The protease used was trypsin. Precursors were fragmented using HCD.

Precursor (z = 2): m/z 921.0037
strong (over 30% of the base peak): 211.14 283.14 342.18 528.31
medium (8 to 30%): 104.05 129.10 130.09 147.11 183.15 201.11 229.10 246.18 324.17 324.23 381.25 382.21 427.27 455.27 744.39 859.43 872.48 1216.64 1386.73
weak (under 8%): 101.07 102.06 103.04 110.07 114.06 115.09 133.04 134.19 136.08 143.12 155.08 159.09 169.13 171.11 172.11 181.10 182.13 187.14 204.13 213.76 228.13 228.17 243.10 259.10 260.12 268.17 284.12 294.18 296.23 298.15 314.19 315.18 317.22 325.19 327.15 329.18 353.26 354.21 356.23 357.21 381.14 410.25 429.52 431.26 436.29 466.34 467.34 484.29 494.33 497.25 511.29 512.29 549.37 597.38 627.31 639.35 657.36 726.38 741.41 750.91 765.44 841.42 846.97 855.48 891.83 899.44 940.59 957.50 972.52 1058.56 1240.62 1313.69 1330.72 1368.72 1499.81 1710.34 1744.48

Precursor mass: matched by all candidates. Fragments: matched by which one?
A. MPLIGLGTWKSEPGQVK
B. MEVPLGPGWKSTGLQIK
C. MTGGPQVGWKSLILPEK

Answer: A
Tally of matched b and y ions: 17 for A, 3 for B and 2 for C.

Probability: 0.99
Ions assigned: y1 at 147.11, y2 at 246.18, y4 at 431.26, y5 at 528.31, y6 at 657.36, y7 at 744.39, y8 at 872.48, y9 at 1058.56, y11 at 1216.64, y13 at 1386.73, y14 at 1499.81, y16++ at 855.48, b2 at 229.10, b3 at 342.18, b4 at 455.27, b5 at 512.29, b12 at 1313.69, y1-H2O at 129.10, y1-NH3 at 130.09, y2-H2O at 228.17, y3-H2O at 356.23, y3-NH3 at 357.21, y5-NH3 at 511.29, y6-H2O at 639.35, y7-H2O at 726.38, y13-H2O at 1368.72, y14-H2O++ at 741.41, y16-NH3++ at 846.97, b3-H2O at 324.17, b8-H2O at 765.44, a2 at 201.11, a3 at 314.19, a4 at 427.27, a5 at 484.29, internal IG-CO at 143.12, internal PG at 155.08, internal IG at 171.11, internal PL-CO at 183.15, internal PL at 211.14, internal QV at 228.13, internal PGQ at 283.14, internal EPG at 284.12, internal WK at 315.18, internal PLI at 324.23, internal GLGT at 329.18, internal PLIG at 381.25, internal PGQV at 382.21, internal PLIGL at 494.33, Q immonium at 101.07, E immonium at 102.06, M immonium at 104.05, W immonium at 159.09